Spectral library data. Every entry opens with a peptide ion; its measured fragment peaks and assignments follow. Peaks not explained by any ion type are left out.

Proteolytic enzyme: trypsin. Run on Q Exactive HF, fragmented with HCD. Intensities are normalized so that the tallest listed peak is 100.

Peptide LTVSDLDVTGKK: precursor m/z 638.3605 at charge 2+
129.10	12	y1-H2O
130.09	3	y1-NH3
147.11	14	y1
159.08	2	internal TG
173.13	19	internal TV-CO
186.12	2	internal GK
187.11	7	internal VS
187.14	42	a2
197.13	35	b2-H2O
201.12	11	internal TV
215.10	2	internal DV
215.14	56	b2
284.12	2	internal VSD-H2O
287.17	2	internal TGK
296.20	35	b3-H2O
302.13	6	internal VSD
314.21	1	b3
332.23	9	y3
403.18	2	internal TVSD
431.18	2	internal SDLD
433.28	15	y4
438.24	2	y8 2+
481.76	11	y9 2+
498.26	2	b5-H2O
516.26	3	b5
531.30	26	y10 2+
532.35	11	y5
572.82	2	y11-H2O 2+
581.82	20	y11 2+
629.35	6	b6
647.37	14	y6
743.42	16	y7-NH3
760.46	16	y7
875.48	28	y8
944.50	3	b9
962.51	100	y9
1043.58	3	y10-H2O
1061.58	63	y10
1162.64	12	y11
Conf.: 0.99

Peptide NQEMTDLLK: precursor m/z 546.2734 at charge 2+
102.06	6	immonium E
104.05	6	immonium M
129.10	38	y1-H2O
130.09	27	y1-NH3
147.11	66	y1
226.08	67	b2-NH3
243.11	65	b2
260.20	38	y2
330.17	7	internal TDL
355.13	6	b3-NH3
372.15	25	b3
373.28	28	y3
461.21	10	internal MTDL
480.25	20	y8-H2O 2+
488.31	30	y4
589.35	63	y5
720.40	90	y6
831.43	10	y7-H2O
849.44	100	y7
960.47	21	y8-NH3
Conf.: 0.99

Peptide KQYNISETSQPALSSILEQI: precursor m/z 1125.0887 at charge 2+
101.07	5	immonium Q
136.08	12	immonium Y
169.10	3	internal PA
240.10	27	internal EQ-H2O
240.13	3	b2-NH3
242.15	43	y2-H2O
243.13	55	y2-NH3
258.11	11	internal EQ
260.16	47	y2
282.18	5	internal PAL
314.21	4	internal SIL
369.21	6	internal PALS
371.19	43	y3-H2O
372.18	12	y3-NH3
389.20	25	y3
401.24	7	internal LSSI
420.22	11	b3
443.25	4	internal SILE
484.27	11	y4-H2O
485.26	5	y4-NH3
502.29	22	y4
517.24	3	b4-NH3
569.33	14	internal PALSSI
615.37	5	y5
630.32	5	b5-NH3
647.35	32	b5
674.33	5	b12 2+
722.37	3	b13-NH3 2+
730.87	18	b13 2+
734.39	5	b6
774.39	3	b14 2+
789.44	5	y7
808.91	10	b15-H2O 2+
817.90	4	b15 2+
863.42	26	b7
865.44	12	b16-H2O 2+
922.48	5	b17-NH3 2+
964.47	16	b8
1051.50	14	b9
1070.61	53	y10
1161.54	14	b10-H2O
1162.54	15	b10-NH3
1179.56	100	b10
1347.64	11	b12
1460.75	25	b13
1547.75	5	b14
1747.87	11	b16
1860.96	11	b17
1990.01	11	b18
Conf.: 0.99

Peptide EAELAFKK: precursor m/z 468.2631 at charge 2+
102.06	39	a1
120.08	15	immonium F
129.10	69	y1-H2O
130.09	20	y1-NH3
147.11	35	y1
173.09	44	a2
183.08	54	b2-H2O
201.09	24	b2
219.11	4	internal AF
243.13	4	internal EL
257.20	6	y2-H2O
275.21	41	y2
276.17	28	internal FK
303.70	7	y5 2+
312.12	40	b3-H2O
330.13	13	b3
359.22	25	y6-H2O 2+
403.74	6	y7 2+
422.27	43	y3
425.20	30	b4-H2O
459.26	100	precursor-H2O 2+
475.30	4	y4-H2O
493.31	97	y4
496.24	8	b5-H2O
606.40	54	y5
717.42	17	y6-H2O
718.41	5	y6-NH3
735.45	41	y6
806.47	6	y7
Conf.: 0.99

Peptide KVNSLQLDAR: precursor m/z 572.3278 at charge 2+
101.07	5	immonium Q
158.09	4	y1-NH3
175.12	33	y1
228.17	9	b2
246.16	100	y2
342.21	5	b3
361.18	5	y3
474.27	8	y4
602.33	19	y5
715.41	10	y6
802.43	23	y7
898.50	36	b8
899.46	8	y8-NH3
916.49	87	y8
1015.54	32	y9
Conf.: 0.99